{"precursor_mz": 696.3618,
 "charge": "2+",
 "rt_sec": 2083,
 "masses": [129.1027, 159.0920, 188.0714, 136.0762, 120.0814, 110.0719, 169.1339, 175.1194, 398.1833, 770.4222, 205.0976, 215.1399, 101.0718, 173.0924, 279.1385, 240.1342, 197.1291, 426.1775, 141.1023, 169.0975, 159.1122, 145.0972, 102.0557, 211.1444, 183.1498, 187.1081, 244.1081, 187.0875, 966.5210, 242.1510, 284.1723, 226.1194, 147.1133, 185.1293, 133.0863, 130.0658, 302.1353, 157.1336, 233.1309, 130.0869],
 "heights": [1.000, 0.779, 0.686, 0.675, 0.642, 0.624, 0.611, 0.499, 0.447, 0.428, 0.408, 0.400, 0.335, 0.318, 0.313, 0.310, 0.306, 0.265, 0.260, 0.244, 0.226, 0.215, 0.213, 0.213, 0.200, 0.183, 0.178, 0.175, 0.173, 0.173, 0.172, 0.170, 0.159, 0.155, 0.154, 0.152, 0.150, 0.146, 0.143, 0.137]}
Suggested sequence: (pyro)-QAGWPVPLFEHK
Est. probability: 0.90
Modified residues: cyclisation to pyroglutamate on the N-terminus
Chemical formula: C68H94N16O16
Precursor mass error: +4.1 ppm
Bond coverage: 4 of 11
From protein: Bifunctional protein PutA (putA, A0A0K2GCA8)
Protein's organism: Nitrospira moscoviensis
Precursor neutral mass: 1390.709 Da
What each peak is:
y1-H2O	129.1027
imm W	159.0920
imm F	120.0814
imm H	110.0719
a4	398.1833
y6	770.4222
imm Q	101.0718
b4	426.1775
imm E	102.0557
y2	284.1723
y1	147.1133
y1-NH3	130.0869

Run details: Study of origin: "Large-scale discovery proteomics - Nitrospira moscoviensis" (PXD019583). The sample was sourced from Nitrospira moscoviensis. Recorded for this sample: strain: M-1; genome: NZ_CP011801.1; material: cells; medium: NOB mineral salts medium with nitrite; setting: membrane bioreactor, steady state; extract: membrane protein fraction (DDM solubilised). Proteins were subjected to digestion with trypsin. Measured on Q Exactive.